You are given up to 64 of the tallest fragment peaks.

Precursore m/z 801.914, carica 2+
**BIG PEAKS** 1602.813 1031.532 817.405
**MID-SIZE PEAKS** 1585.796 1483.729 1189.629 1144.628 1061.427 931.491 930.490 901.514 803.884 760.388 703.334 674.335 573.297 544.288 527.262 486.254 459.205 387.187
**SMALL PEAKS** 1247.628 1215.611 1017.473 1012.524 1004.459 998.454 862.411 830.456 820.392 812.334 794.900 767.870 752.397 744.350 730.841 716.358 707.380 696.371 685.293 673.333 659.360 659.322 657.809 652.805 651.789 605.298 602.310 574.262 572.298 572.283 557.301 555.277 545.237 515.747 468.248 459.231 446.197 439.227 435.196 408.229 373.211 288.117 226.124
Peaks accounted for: 817.405 -> y7 | 930.490 -> y8 | 1031.532 -> y9 | 1144.628 -> y10 | 459.205 -> b4 | 572.283 -> b5 | 673.333 -> b6 | 544.288 -> a5 | 1602.813 -> prec
Top candidate: LGC[+71.0371]NITISEDITPR
Reliability: 0.90
Modified residues: propionamide on C3
Calculated mass: 1601.8083 Da
Matched intensity: 34%
Protein match: AMSH-like protease (STAMBPL1, Q96FJ0)
Location: 36-49
Neutral mass: 1601.813 Da
Stretches of unproven order: L1-N4, S8-R14

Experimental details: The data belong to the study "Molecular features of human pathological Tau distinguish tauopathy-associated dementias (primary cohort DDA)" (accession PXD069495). Taxon: Homo sapiens. Experimental condition: material: cerebral cortex; clinical group: chronic traumatic encephalopathy; extract: sarkosyl-insoluble fraction. Proteins were digested with trypsin. The data come from timsTOF Pro.